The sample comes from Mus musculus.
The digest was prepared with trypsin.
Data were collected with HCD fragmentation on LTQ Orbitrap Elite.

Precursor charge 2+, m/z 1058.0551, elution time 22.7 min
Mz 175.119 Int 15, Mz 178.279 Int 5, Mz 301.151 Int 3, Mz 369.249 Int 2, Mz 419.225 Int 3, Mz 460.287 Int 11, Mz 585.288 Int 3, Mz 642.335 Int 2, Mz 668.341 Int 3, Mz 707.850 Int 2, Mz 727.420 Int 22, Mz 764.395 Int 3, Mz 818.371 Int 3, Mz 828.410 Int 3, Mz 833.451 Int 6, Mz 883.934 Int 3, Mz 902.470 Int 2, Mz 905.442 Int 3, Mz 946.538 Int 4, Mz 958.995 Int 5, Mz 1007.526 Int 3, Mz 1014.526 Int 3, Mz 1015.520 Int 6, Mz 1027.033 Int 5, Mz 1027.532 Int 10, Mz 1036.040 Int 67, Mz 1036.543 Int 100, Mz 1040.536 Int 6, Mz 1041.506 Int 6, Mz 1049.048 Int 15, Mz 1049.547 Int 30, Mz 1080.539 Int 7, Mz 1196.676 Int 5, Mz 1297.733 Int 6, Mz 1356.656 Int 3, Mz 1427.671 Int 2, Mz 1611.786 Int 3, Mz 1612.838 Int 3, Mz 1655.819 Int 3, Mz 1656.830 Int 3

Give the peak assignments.
- y_1+ +R, 175.119
- y_4+ +ATI, 460.287
- y_7+ +MLE, 833.451
- y_8+ +L, 946.538
- y_10+ +HL, 1196.676
- y_11+ +T, 1297.733
- y_12++ +R, 727.420
- y_16++, 958.995
- y_17++ +P, 1007.526
- b_7+, 818.371
- b_10++ +THL, 585.288
- b_14+, 1655.819
- b_14++, 828.410
- b_16-H2O++, 905.442
- parent-H2O++, 1049.048
- parent-NH3++, 1049.547
- b_14+ isotope, 1656.830

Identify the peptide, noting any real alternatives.
TPSFNDRTHLLMLEATIR (very high)

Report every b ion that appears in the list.
b7, b10 and b14.